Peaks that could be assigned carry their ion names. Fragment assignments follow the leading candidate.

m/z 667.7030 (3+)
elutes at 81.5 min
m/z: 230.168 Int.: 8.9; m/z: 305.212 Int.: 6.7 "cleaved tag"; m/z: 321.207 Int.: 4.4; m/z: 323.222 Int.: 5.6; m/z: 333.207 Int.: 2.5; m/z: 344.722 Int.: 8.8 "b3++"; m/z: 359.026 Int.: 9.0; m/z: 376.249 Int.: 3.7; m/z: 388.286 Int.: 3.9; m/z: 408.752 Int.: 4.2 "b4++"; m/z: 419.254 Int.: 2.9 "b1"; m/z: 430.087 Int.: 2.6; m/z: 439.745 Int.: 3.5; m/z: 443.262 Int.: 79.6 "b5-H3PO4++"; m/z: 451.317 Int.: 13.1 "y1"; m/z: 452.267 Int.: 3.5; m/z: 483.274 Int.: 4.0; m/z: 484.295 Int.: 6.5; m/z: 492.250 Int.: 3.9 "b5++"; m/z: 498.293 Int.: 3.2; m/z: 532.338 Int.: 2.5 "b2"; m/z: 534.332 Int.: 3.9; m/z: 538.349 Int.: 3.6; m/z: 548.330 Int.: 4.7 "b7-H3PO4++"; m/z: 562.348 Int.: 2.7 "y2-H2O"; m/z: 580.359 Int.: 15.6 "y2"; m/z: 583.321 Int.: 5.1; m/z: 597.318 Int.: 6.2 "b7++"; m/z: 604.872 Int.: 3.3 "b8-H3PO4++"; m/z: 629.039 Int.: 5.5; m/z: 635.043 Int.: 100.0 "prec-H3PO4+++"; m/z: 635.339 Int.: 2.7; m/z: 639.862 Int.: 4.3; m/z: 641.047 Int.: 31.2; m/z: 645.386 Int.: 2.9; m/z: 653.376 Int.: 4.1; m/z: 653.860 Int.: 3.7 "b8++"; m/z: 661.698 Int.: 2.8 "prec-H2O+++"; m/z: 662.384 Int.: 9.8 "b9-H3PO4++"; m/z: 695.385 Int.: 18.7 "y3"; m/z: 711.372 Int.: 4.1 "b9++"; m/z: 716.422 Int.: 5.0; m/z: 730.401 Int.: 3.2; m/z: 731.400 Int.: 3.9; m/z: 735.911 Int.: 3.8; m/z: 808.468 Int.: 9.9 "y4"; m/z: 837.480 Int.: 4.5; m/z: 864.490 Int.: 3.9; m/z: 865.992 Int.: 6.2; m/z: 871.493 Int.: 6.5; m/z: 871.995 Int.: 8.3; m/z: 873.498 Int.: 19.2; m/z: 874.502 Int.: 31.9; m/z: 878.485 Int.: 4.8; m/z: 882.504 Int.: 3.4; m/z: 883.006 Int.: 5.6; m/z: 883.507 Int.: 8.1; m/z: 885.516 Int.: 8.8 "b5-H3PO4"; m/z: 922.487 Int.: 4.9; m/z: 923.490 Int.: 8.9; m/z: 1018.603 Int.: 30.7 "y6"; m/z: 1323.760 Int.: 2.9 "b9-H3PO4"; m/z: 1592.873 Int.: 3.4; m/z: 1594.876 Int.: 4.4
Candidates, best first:
  [TMTpro]-NLRQS[Phospho]PLIDEK[TMTpro] (prob. 99%)
Modified residues: a TMTpro tag on the N-terminus, phosphorylation on S5 and a TMTpro tag on K11
Elemental formula: C72[13C]14H148N19[15N]4O28P
Intensity explained: 57%
Bonds covered: 9 of 10
Precursor neutral mass: 2000.087 Da

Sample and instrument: TMT-labelled peptides enriched for phosphopeptides (pS/pT/pY), fractionated, analysed by LC-MS with a 180 min gradient. Conditions of this sample: fraction: 7. Cleavage enzyme: trypsin. MS2 fragmentation method: HCD.